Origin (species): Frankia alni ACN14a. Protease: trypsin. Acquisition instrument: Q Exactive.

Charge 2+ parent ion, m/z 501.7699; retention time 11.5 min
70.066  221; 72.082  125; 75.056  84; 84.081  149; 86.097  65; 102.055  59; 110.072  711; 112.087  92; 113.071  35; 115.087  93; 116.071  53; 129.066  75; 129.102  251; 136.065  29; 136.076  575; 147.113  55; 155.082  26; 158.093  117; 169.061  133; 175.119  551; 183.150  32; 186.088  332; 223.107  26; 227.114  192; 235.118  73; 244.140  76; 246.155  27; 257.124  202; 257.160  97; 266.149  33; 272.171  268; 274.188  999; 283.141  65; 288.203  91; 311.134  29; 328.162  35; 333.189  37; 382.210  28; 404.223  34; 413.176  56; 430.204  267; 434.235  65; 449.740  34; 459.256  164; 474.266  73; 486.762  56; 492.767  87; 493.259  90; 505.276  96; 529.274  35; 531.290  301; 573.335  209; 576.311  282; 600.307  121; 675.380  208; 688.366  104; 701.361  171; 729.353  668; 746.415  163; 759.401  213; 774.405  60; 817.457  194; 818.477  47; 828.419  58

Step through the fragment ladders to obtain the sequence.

The neutral mass of the precursor (m/z 501.7699, 2+) is 1001.525 Da.

Start at 19.018 (water plus a proton) and follow the y series from the C-terminus:
y1 175.119: +156.101 = R
y2 274.188: +99.069 = V
y4 474.266: +200.078 = tentatively A + E, order unknown
y5 573.335: +99.069 = V
y6 688.366: +115.031 = D
y7 759.401: +71.035 = A
Step from the final y ion to the whole peptide (MH+): 243.13 = tentatively D + K, or R + S, order unknown

Stepping through the b ions from the N-terminus, beginning from a proton (1.007):
b2 244.140: +243.133 = tentatively D + K, or R + S, order unknown
b(n) 430.204: +186.064 = tentatively W, or A + D, or E + G, order unknown
b(n) 529.274: +99.070 = V
b(n) 600.307: +71.033 = A
b(n) 729.353: +129.046 = E
b(n) 828.419: +99.066 = V
Gap between the last b ion and the whole peptide (MH+, less water): 156.10 = R

Partial sequence: <gap 243.133>ADVAEVR.

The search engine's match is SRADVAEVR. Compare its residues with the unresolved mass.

243.133 = SR (calculated 243.133)
The whole peptide comes to 1001.525 Da, against 1001.525 measured.

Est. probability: 0.99
Peak annotations: y2 274.19; b7 729.35; y1 175.12; b4 430.20; y7 759.40; y5 573.34; b2-NH3 227.11; a7 701.36; immonium V 72.08; b6 600.31; y1-NH3 158.09; y6 688.37; y2-NH3 257.16; immonium R-NH3 112.09; precursor-NH3^2+ 493.26; precursor-H2O^2+ 492.77; b2 244.14; y4 474.27; immonium E 102.06; b8 828.42; b4-NH3 413.18; b5 529.27; y8-NH3^2+ 449.74